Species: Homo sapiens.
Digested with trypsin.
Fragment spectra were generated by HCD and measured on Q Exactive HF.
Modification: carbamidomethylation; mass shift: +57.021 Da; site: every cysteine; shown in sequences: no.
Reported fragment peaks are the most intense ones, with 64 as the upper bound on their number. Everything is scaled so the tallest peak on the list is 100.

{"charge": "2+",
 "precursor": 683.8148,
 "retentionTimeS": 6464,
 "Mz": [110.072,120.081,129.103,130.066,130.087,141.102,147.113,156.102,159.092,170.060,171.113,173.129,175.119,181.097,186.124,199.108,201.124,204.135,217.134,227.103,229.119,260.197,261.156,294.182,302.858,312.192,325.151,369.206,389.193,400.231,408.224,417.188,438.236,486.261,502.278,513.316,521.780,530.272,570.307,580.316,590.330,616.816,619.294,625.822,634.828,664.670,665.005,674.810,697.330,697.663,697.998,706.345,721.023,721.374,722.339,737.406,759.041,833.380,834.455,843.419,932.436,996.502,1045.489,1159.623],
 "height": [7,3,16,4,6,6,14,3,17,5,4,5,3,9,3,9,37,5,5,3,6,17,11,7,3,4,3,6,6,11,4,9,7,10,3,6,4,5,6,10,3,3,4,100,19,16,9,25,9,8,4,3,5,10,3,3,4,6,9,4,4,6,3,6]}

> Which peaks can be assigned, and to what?
147.113: y1 +K; 204.135: y2 +G; 261.156: y3 +G; 408.224: y4 +F; 932.436: y8; 619.294: y11^2+ +PAH; 227.103: b2 +EP; 129.103: y1-H2O; 130.087: y1-NH3; 186.124: y2-H2O; 590.330: y6-H3PO4; 721.374: y7-H3PO4; 834.455: y8-H3PO4; 486.261: y9-H3PO4^2+; 521.780: y10-H3PO4^2+; 570.307: y11-H3PO4^2+; 417.188: b4-H2O; 530.272: b5-H2O; 199.108: a2; 634.828: precursor-H3PO4^2+; 674.810: precursor-H2O^2+; 110.072: Imm-H; 120.081: Imm-F

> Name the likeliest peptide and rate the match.
* EPAHLMS(+79.97)LFGGK [near certain]

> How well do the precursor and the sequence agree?
Referenced to the computed m/z of 683.8149, the error is -0.1 ppm.